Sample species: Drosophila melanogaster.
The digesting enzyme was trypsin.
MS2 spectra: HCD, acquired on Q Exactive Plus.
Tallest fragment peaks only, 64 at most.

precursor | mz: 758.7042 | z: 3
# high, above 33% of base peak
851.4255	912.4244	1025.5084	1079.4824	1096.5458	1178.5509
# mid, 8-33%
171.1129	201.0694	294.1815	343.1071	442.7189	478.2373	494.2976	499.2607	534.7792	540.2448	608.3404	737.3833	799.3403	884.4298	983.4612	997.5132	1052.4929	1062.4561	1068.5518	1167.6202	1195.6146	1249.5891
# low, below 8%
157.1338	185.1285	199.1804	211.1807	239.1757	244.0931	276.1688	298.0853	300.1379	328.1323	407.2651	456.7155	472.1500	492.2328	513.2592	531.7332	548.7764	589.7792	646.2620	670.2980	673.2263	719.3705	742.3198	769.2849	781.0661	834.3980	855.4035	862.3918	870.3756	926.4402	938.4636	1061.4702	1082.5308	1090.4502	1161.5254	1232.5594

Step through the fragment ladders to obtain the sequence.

The precursor is at m/z 758.7042, its charge is 3+, and its neutral mass is 2273.091 Da.

The y ions, taken from the C-terminus, build up from water plus a proton (19.018):
y2 294.1815: +275.1637 = a gap that could be F + K
y3 407.2651: +113.0836 = L/I
y4 494.2976: +87.0325 = S
y5 608.3404: +114.0428 = N
y6 737.3833: +129.0429 = E
y7 851.4255: +114.0422 = N
y8 1079.4824: +228.0569 = C(+125.05)
y9 1178.5509: +99.0685 = V
y10 1249.5891: +71.0382 = A
Mass difference, last y ion to MH+: 1024.51 = residues left unassigned

b ions read from the N-terminal end; the starting point is a proton (1.007):
b2 171.1129: +170.1056 = a gap that could be A + V, or G + L/I
b(n) 670.2980: +499.1851 = residues left unassigned
b(n) 799.3403: +129.0423 = E
b(n) 912.4244: +113.0841 = L/I
b(n) 1025.5084: +113.0840 = L/I
b(n) 1096.5458: +71.0374 = A
b(n) 1195.6146: +99.0688 = V

From these steps alone: {170.1056}{499.1851}ELLAVC(nem)NENSL{275.1637}. L is written for L/I.

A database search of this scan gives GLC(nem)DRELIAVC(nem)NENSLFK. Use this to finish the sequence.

- GL: calculated 170.106, observed 170.1056
- C(nem)DR: calculated 499.185, observed 499.1851
- FK: calculated 275.163, observed 275.1637
The whole peptide comes to 2273.082 Da, against 2273.091 measured.

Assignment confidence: confident, 99%
What each peak is: {"157.1338": "int. IA-CO", "171.1129": "b2", "185.1285": "int. IA", "244.0931": "int. NE", "276.1688": "y2-H2O", "294.1815": "y2", "300.1379": "int. VC(nem)-CO", "328.1323": "int. VC(nem)", "343.1071": "int. C(nem)N", "407.2651": "y3", "456.7155": "b7++", "472.1500": "int. C(nem)NE", "494.2976": "y4", "513.2592": "b8++", "531.7332": "y8-NH3++", "540.2448": "y8++", "548.7764": "b9++", "589.7792": "y9++", "608.3404": "y5", "670.2980": "b5", "719.3705": "y6-H2O", "737.3833": "y6", "799.3403": "b6", "834.3980": "y7-NH3", "851.4255": "y7", "884.4298": "a7", "912.4244": "b7", "938.4636": "y15++", "997.5132": "a8", "1025.5084": "b8", "1052.4929": "y16++", "1061.4702": "y8-H2O", "1062.4561": "y8-NH3", "1068.5518": "a9", "1079.4824": "y8", "1096.5458": "b9", "1161.5254": "y9-NH3", "1167.6202": "a10", "1178.5509": "y9", "1195.6146": "b10", "1232.5594": "y10-NH3", "1249.5891": "y10"}